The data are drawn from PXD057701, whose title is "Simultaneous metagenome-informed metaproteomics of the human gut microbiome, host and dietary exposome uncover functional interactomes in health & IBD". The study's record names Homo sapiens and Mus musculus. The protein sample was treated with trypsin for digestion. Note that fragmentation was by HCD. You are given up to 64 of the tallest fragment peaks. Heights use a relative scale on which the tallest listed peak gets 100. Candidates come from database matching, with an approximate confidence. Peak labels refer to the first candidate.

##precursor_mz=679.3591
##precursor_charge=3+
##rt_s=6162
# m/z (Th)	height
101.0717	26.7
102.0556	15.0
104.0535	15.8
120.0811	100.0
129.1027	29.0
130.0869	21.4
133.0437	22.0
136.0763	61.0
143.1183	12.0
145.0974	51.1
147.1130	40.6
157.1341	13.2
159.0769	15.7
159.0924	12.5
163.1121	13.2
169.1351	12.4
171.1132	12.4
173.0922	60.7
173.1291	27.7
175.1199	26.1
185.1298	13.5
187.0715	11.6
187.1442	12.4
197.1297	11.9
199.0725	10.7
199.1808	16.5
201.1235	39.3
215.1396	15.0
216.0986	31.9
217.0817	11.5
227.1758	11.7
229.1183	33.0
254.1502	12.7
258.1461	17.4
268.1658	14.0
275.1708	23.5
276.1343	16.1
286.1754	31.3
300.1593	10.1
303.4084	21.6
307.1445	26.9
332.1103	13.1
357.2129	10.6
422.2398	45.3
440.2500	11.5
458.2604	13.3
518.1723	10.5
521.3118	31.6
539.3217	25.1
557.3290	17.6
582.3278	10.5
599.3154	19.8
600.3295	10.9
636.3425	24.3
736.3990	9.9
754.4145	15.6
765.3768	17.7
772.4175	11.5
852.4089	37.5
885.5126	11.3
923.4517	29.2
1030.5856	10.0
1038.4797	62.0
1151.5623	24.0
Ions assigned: {"y1": 147.1130, "y2": 275.1708, "y3": 422.2398, "y4": 521.3118, "y5": 636.3425, "y6": 765.3768, "y7": 852.4089, "y8": 923.4517, "y9": 1038.4797, "y10": 1151.5623, "b2": 173.0922, "b3": 286.1754, "b4": 357.2129, "b5": 458.2604, "b6": 557.3290, "b8": 772.4175, "b9": 885.5126, "y1-H2O": 129.1027, "y1-NH3": 130.0869, "y2-NH3": 258.1461, "b3-H2O": 268.1658, "b5-H2O": 440.2500, "b6-H2O": 539.3217, "b8-H2O": 754.4145, "a2": 145.0974, "internal-AI-CO": 157.1341, "internal-AS": 159.0769, "internal-TV-CO": 173.1291, "internal-AI": 185.1298, "internal-DA": 187.0715, "internal-SE-H2O": 199.0725, "internal-IL-CO": 199.1808, "internal-TV": 201.1235, "internal-SQ": 216.0986, "internal-SE": 217.0817, "internal-IL": 227.1758, "internal-LD": 229.1183, "internal-FQ": 276.1343, "internal-SED": 332.1103, "immonium Q": 101.0717, "immonium E": 102.0556, "immonium F": 120.0811}
Rank 1: TAIATVSQILDASEDVFQK - 99%
Modified residues: none | Chemical formula: C89H146N22O32 | Calculated mass: 2035.0474 Da | Source protein: Adhesion G-protein coupled receptor G7 (Adgrg7, Q8BM96) | Protein positions: 202-220